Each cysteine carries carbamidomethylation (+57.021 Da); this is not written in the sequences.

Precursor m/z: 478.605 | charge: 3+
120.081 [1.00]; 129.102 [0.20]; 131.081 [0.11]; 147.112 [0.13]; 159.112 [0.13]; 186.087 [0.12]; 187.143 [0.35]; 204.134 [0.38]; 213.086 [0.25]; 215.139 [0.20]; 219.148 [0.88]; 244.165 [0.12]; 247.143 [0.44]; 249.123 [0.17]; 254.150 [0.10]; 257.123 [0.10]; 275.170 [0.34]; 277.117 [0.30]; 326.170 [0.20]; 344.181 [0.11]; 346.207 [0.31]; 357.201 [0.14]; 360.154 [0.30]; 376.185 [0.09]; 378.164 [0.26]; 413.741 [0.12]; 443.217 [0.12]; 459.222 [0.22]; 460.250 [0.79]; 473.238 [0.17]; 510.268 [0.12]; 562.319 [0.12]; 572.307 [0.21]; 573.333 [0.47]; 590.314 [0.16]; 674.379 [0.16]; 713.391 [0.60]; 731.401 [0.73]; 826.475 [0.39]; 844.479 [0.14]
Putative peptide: VFETLLGTINAAGK [0.99]
Modified residues: none
Formula: C65H108N16O20
Theoretical neutral mass: 1432.7926 Da
Backbone bonds with an ion: 11 of 13
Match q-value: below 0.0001
Neutral mass: 1432.793 Da
Annotated peaks:
mz,ion
147.112,y1 +K
204.134,y2 +G
275.170,y3 +A
346.207,y4 +A
460.250,y5 +N
573.333,y6 +I
674.379,y7 +T
731.401,y8 +G
844.479,y9 +L
247.143,b2 +VF
376.185,b3 +E
590.314,b5 +TL
129.102,y1-18
713.391,y8-18
357.201,y8-18^2+
826.475,y9-18
413.741,y9-18^2+
459.222,b4-18
572.307,b5-18
219.148,a2
562.319,a5
186.087,int. NA
187.143,int. TL-28
215.139,int. TL
249.123,int. FE-28
257.123,int. NAA
277.117,int. FE
326.170,int. ETL-18
344.181,int. ETL
360.154,int. FET-18
378.164,int. FET
120.081,imm. F

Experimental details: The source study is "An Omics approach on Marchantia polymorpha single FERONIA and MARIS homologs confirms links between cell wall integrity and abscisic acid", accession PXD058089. Source organism: Marchantia polymorpha. Conditions of this sample: run type: fraction series; material: thallus with rhizoids; pooled conditions: Tak-1, Tak-2, Mpfer-1, Mpmri-1; extract: strong cation exchange fractionation; fraction: SCX fraction 8. Cleaved with trypsin. Precursors were fragmented using HCD; instrument: Q Exactive Plus.